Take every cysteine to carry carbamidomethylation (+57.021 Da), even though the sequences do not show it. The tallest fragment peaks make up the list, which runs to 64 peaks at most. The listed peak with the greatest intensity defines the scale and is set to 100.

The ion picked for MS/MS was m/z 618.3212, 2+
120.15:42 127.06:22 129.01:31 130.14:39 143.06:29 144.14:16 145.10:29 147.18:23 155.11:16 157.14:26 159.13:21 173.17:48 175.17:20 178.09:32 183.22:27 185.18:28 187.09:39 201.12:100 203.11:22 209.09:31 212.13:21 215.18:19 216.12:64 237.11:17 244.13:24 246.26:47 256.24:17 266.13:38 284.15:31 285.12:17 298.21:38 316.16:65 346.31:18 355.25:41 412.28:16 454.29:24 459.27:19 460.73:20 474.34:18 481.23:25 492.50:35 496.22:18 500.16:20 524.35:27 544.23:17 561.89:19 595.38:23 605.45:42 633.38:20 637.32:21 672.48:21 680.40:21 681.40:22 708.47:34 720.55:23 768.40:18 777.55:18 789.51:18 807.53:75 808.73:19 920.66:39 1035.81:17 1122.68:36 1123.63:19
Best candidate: LSDLSDLHAHK
Reliability: very high
Modifications: none; Molecular formula: C53H86N16O18; Theoretical neutral mass: 1234.6306 Da; Precursor error: -2.2 ppm; Backbone bonds with an ion: 10 of 10; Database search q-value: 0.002; Peptide ends: one end was not made by the enzyme; Residues whose order the peaks leave open: none
Assigned peaks: 147.18 = y1 | 284.15 = y2 | 355.25 = y3 | 492.50 = y4 | 605.45 = y5 | 720.55 = y6 | 807.53 = y7 | 920.66 = y8 | 1035.81 = y9 | 1122.68 = y10 | 561.89 = y10²⁺ | 201.12 = b2 | 316.16 = b3 | 266.13 = y2-H2O | 474.34 = y4-H2O | 789.51 = y7-H2O | 183.22 = b2-H2O | 298.21 = b3-H2O | 173.17 = a2 | 808.73 = y7 isotope | 1123.63 = y10 isotope

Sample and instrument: Protease used: trypsin. Fragment ions were generated by HCD. MS2 resolution: low (0.5 m/z tolerance).